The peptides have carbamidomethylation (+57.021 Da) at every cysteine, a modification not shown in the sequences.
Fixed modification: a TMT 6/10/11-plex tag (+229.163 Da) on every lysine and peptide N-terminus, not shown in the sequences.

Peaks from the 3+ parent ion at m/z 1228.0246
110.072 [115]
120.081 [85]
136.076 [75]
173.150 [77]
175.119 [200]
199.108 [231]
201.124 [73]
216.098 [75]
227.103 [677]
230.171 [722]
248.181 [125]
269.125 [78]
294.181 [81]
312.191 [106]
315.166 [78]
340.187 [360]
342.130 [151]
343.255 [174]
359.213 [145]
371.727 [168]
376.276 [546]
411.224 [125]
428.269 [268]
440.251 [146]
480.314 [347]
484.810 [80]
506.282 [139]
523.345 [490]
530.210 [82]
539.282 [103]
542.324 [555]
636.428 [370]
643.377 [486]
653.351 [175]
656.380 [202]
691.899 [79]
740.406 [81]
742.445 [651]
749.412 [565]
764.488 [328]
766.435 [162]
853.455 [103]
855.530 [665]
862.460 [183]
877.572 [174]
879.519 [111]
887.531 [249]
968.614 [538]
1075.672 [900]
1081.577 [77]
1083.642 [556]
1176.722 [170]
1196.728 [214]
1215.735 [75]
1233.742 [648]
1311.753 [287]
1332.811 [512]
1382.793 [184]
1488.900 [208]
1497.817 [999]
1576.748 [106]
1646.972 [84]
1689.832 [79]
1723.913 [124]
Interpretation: LHYVLIDIDADPEIAQSAGVVGTPTLQLFK
Confidence: high
Modifications: only the fixed ones
Bond coverage: 23 of 29
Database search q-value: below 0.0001
Peak annotations: {"1497.817": "b11", "1075.672": "y7", "230.171": "tag ion", "227.103": "internal PE", "855.530": "b5", "742.445": "b4", "1233.742": "y9", "749.412": "b11^2+", "1083.642": "b7", "542.324": "b7^2+", "376.276": "y1", "968.614": "b6", "1332.811": "y10", "523.345": "y2", "643.377": "b3", "636.428": "y3", "340.187": "internal PEI", "480.314": "b2", "764.488": "y4", "1311.753": "b9", "428.269": "b5^2+", "199.108": "internal TP", "1196.728": "b8", "1488.900": "y12", "656.380": "b9^2+", "1382.793": "b10", "862.460": "b13^2+", "343.255": "b1", "877.572": "y5", "1176.722": "y8", "371.727": "b4^2+", "342.130": "internal DPE", "440.251": "internal PTLQ", "411.224": "internal PEIA", "1723.913": "b13", "110.072": "immonium H", "312.191": "internal PTL", "853.455": "b13-H2O^2+", "539.282": "internal PEIAQ", "120.081": "immonium F", "1646.972": "y14", "740.406": "b11-H2O^2+", "294.181": "internal PTL-H2O", "484.810": "b6^2+", "691.899": "b10^2+", "315.166": "internal SAGV", "136.076": "immonium Y", "216.098": "internal QS", "1215.735": "y9-H2O"}

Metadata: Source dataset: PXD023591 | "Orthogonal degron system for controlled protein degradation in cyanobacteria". The origin of the sample is Synechococcus elongatus PCC 7942 = FACHB-805. Recorded for this sample: strain: PCC 7942; method: TMT labelling, nanoLC-MS/MS Q Exactive HF-X, HCD DDA; mixed conditions: uninduced, 2 h induced, 4 h induced degron system (3 replicates each). The protease here was trypsin.